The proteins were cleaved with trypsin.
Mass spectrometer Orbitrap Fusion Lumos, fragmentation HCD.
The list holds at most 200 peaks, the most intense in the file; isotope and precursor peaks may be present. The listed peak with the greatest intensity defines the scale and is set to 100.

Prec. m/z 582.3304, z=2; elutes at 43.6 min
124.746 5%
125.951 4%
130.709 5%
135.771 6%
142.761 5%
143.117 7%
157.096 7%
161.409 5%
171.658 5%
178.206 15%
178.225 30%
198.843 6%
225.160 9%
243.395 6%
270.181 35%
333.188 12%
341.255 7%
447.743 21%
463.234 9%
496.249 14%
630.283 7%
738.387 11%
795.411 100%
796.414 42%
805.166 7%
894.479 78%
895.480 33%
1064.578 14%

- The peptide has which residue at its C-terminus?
  Arginine (R)

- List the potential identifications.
  - VGIVGK(gg)YGTR (high, 99%)

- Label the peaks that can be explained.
  b2 at 157.096; b3 at 270.181; y3 at 333.188; y7++ at 447.743; y4 at 496.249; y5 at 738.387; y6 at 795.411; y6 isotope at 796.414; y7 at 894.479; y7 isotope at 895.480; y9 at 1064.578